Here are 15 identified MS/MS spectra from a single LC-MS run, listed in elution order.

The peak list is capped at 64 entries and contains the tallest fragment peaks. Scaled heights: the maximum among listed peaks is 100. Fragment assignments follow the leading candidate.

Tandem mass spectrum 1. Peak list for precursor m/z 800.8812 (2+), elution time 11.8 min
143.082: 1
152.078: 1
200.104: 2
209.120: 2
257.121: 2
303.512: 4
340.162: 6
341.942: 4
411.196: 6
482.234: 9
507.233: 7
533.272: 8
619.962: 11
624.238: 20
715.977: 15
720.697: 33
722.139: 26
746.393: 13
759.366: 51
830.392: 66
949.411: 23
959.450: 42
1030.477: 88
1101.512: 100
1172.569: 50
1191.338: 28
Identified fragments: 143.082 b2, 200.104 internal AAG, 411.196 b6-H2O, 482.234 b7-H2O, 507.233 y10-NH3 2+, 533.272 y5, 759.366 y7, 830.392 y8, 959.450 y9, 1030.477 y10, 1101.512 y11, 1172.569 y12
Best match: AAAGGTAAAEAPEASEAR, very likely
Matched intensity: 69% | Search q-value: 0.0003

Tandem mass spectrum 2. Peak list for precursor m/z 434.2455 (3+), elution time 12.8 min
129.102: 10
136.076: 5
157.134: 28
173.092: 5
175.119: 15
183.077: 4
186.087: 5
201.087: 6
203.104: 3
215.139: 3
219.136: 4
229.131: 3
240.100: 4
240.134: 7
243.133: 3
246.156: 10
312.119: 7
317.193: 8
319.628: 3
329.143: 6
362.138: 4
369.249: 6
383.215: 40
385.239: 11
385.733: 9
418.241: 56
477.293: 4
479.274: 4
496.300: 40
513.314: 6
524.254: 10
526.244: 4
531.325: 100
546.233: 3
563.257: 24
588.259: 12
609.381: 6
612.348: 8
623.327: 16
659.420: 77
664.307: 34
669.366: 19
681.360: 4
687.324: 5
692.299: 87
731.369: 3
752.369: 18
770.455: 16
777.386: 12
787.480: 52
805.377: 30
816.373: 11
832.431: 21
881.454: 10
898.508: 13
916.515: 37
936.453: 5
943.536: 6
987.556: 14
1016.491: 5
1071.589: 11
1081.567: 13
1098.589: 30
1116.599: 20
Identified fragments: 157.134 a2, 173.092 internal TA, 175.119 y1, 183.077 internal EA-H2O, 201.087 internal EA, 215.139 internal LT, 229.131 y2-NH3, 243.133 internal IE, 246.156 y2, 317.193 y3, 329.143 internal AEQ, 385.239 y7-H2O 2+, 385.733 y7-NH3 2+, 418.241 y4, 513.314 y5-H2O, 531.325 y5, 659.420 y6, 770.455 y7-NH3, 787.480 y7, 898.508 y8-H2O, 916.515 y8, 987.556 y9, 1098.589 y10-H2O, 1116.599 y10
Best match: AIEAEQKLTAAR, near certain
Matched intensity: 50% | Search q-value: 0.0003
Another precursor seems to contribute: YRENELLHAR [z=3] - 383.215 y3, 496.300 y4, 563.257 b4, 609.381 y5, 692.299 b5

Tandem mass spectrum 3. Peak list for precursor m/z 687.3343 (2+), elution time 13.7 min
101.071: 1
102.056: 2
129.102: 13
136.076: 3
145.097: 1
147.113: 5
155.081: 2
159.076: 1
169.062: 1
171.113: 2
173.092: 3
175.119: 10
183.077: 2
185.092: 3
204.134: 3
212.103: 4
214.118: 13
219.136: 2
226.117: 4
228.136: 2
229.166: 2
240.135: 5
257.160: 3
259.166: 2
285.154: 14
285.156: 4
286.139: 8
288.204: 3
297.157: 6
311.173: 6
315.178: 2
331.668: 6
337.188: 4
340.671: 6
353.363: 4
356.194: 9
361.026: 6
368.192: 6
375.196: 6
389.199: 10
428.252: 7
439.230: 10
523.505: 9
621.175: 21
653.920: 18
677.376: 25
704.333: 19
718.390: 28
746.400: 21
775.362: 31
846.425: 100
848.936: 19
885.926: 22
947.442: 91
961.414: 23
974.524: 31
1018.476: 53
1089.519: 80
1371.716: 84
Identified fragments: 102.056 immonium E, 175.119 y1, 214.118 b3, 257.160 a4, 285.156 b4, 356.194 b5, 375.196 y3, 704.333 y6, 775.362 y7, 947.442 y9, 1018.476 y10, 1089.519 y11
Best match: AAAAAATAAAEEAER, near certain
Matched intensity: 36% | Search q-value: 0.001

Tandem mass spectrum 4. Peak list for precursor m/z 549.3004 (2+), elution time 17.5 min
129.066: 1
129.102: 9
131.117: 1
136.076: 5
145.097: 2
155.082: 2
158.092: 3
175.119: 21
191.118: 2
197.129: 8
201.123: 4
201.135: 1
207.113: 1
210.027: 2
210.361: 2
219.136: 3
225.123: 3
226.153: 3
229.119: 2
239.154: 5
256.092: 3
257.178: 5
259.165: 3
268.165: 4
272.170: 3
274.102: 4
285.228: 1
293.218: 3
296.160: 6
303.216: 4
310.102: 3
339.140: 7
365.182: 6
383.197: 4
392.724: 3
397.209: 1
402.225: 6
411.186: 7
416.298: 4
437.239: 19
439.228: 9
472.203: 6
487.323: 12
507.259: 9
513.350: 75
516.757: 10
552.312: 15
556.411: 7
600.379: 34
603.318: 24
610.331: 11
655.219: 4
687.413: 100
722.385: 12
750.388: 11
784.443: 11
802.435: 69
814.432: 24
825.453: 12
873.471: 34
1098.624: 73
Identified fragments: 158.092 y1-NH3, 175.119 y1, 197.129 a2, 207.113 b2-H2O, 225.123 b2, 256.092 internal ADS-H2O, 268.165 a3, 274.102 internal ADS, 296.160 b3, 303.216 y2, 392.724 y7-H2O 2+, 411.186 b4, 416.298 y3, 437.239 y8 2+, 513.350 y4, 600.379 y5, 687.413 y6, 802.435 y7, 873.471 y8
Best match: (pyro)-QLADSSPLKR, near certain
Matched intensity: 55% | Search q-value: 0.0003

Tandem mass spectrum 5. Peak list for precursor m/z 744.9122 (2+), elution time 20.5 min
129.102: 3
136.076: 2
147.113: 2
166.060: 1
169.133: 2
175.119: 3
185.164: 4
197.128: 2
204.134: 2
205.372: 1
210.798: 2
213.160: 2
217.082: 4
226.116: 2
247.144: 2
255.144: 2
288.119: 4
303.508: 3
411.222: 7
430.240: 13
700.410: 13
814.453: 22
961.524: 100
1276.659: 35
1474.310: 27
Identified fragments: 175.119 y1, 185.164 a2, 213.160 b2, 217.082 internal DT, 247.144 internal VF, 411.222 b4-H2O, 430.240 y4, 700.410 y7, 814.453 y8, 961.524 y9, 1276.659 y12
Best match: VIDTVFNAAKPASR, very likely
Matched intensity: 79% | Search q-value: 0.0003

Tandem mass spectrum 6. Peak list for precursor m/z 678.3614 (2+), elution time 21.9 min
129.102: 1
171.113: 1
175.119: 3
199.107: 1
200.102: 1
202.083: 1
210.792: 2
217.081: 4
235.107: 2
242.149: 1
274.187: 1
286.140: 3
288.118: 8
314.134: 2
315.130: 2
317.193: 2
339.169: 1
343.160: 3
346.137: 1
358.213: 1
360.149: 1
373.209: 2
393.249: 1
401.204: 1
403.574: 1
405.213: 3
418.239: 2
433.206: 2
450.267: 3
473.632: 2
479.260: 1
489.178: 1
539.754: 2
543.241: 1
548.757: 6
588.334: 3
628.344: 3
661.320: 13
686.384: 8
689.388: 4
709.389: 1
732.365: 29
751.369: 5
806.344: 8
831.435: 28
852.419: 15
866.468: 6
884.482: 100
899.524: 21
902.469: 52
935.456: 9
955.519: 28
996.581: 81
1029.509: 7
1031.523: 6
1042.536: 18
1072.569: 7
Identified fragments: 175.119 y1, 217.081 b2, 288.118 b3, 373.209 a4, 401.204 b4, 686.384 y6, 866.468 y8-H2O, 884.482 y8, 955.519 y9
Best match: SEALAPTPEATLR, near certain
Matched intensity: 30% | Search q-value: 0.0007

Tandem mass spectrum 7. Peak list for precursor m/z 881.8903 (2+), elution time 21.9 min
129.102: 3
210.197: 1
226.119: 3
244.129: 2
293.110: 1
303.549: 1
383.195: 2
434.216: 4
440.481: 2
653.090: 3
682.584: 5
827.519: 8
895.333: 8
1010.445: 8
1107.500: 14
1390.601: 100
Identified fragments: 244.129 internal DK, 383.195 internal PADV, 434.216 y3, 895.333 y7, 1010.445 b9-H2O, 1107.500 y9, 1390.601 y12
Best match: (ac)-SDKPADVIC(cam)EGDVC(cam)R, very likely
Matched intensity: 84% | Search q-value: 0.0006

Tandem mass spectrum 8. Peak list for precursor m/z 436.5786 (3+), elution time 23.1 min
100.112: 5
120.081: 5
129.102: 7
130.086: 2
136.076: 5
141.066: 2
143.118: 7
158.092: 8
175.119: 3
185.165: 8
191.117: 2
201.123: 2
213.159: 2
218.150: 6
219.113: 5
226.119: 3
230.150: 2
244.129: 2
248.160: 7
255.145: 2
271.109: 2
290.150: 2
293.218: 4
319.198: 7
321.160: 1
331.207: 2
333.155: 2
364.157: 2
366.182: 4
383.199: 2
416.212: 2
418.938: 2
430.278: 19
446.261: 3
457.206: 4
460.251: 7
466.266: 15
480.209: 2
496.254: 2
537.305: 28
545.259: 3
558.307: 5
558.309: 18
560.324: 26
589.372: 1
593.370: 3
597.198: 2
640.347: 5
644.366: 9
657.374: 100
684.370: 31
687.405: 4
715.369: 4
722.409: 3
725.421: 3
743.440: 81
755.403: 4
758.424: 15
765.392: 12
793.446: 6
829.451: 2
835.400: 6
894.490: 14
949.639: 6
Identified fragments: 129.102 y1-H2O, 130.086 y1-NH3, 136.076 immonium Y, 143.118 a2, 201.123 y2-NH3, 218.150 y2, 496.254 b9 2+, 593.370 y5, 715.369 b7, 722.409 y6, 793.446 y7, 894.490 y8
Best match: GLDKTAEYLVAK, very likely
Matched intensity: 11% | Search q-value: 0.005

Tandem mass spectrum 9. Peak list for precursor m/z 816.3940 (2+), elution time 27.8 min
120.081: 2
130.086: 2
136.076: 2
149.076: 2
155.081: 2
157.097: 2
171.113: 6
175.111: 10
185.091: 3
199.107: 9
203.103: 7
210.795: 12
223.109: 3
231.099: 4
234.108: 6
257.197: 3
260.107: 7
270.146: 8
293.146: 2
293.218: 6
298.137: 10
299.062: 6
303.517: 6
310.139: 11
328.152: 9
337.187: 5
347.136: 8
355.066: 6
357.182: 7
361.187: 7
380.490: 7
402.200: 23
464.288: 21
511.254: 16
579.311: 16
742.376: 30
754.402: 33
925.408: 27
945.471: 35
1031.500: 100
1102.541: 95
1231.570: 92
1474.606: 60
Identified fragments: 120.081 immonium F, 130.086 y1-NH3, 136.076 immonium Y, 171.113 internal AV, 175.111 a2, 185.091 b2-H2O, 199.107 internal TP, 203.103 b2, 231.099 internal TE, 310.139 internal PTE-H2O, 328.152 internal PTE, 464.288 y4, 579.311 y5, 742.376 y6, 1031.500 y9, 1102.541 y10, 1231.570 y11
Best match: TTPTEASTTYDFAVK, near certain
Matched intensity: 58% | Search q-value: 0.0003

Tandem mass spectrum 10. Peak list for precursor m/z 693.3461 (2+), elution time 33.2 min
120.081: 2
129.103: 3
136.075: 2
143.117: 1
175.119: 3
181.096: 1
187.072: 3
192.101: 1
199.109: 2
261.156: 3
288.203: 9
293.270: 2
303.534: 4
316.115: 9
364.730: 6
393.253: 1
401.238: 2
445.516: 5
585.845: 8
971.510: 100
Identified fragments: 175.119 y1, 181.096 internal PT-H2O, 187.072 b2, 199.109 internal PT, 288.203 y2, 316.115 b3, 971.510 y9
Best match: ADEVPTVGDVDIR, very likely
Matched intensity: 76% | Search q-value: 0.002

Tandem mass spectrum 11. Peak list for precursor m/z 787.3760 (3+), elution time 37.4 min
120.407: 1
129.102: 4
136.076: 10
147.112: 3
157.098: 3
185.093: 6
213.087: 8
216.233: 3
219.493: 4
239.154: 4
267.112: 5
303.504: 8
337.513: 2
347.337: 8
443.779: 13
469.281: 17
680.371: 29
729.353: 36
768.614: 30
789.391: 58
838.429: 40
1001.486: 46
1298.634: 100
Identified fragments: 129.102 y1-H2O, 136.076 immonium Y, 147.112 y1, 185.093 internal PD-CO, 213.087 internal PD, 680.371 y5, 838.429 y7, 1001.486 y8, 1298.634 y11
Best match: VYPDVC(cam)EKAPAEYSAYEQLK, very likely
Matched intensity: 56% | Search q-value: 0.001

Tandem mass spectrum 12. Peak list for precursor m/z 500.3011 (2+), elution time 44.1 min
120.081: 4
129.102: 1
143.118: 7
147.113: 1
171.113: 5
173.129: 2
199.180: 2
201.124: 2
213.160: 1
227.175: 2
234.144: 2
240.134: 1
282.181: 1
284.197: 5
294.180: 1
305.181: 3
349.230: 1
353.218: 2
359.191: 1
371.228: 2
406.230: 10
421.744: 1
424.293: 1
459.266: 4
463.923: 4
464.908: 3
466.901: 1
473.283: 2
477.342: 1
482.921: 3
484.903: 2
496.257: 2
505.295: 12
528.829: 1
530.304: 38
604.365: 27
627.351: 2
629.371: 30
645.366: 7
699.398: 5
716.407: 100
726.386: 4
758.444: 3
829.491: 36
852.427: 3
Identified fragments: 143.118 a2, 171.113 b2, 173.129 internal LS-CO, 199.180 internal LL-CO, 201.124 internal LS, 227.175 internal LL, 284.197 b3, 353.218 b4-H2O, 371.228 b4, 473.283 y4, 530.304 y5, 629.371 y6, 716.407 y7, 829.491 y8
Best match: GLLSVGNLRA, near certain
Matched intensity: 67% | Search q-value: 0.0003
Another precursor seems to contribute: GLLLVVTASK [z=2] - 147.113 y1, 234.144 y2, 305.181 y3, 406.230 y4, 505.295 y5, 604.365 y6

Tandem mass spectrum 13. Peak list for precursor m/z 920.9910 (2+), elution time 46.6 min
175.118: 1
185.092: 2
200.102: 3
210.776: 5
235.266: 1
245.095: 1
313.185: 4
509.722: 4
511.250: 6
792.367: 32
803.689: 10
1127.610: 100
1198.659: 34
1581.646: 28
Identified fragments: 175.118 y1, 200.102 b2, 313.185 b3, 1127.610 y9, 1198.659 y10
Best match: AQLAQMAPVVKDEWVR, very likely
Matched intensity: 62% | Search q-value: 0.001

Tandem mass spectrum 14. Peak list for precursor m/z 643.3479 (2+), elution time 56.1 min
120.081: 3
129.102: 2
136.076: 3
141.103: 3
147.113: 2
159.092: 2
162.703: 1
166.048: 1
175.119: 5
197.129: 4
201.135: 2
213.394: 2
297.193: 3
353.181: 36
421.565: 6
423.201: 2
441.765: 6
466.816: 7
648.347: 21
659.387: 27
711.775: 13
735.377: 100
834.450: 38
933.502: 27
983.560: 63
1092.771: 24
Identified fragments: 120.081 immonium F, 175.119 y1, 197.129 a2, 353.181 b3, 648.347 y6, 735.377 y7, 834.450 y8, 933.502 y9
Best match: (pyro)-QIQVVSPTAGFR, very likely
Matched intensity: 58% | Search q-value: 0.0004

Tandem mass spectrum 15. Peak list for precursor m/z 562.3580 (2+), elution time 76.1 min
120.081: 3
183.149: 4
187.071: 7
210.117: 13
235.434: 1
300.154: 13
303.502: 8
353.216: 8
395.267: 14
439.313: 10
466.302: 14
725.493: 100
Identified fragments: 187.071 b2, 300.154 b3, 395.267 internal PLIA, 466.302 internal PLIAA, 725.493 y7
Best match: EGLVPLIAAIK, very likely
Matched intensity: 76% | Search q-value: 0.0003

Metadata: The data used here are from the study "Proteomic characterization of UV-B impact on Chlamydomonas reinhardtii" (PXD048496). Sample origin: Chlamydomonas reinhardtii. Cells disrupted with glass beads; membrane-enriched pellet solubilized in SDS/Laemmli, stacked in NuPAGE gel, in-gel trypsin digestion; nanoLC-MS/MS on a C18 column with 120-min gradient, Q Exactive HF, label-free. Conditions of this sample: material: cells, membrane-enriched pellet; treatment: control (UV-B blocked); time: 16 h; medium: High Salt Medium. Protein cleavage by trypsin. Instrument for these spectra: Q Exactive HF.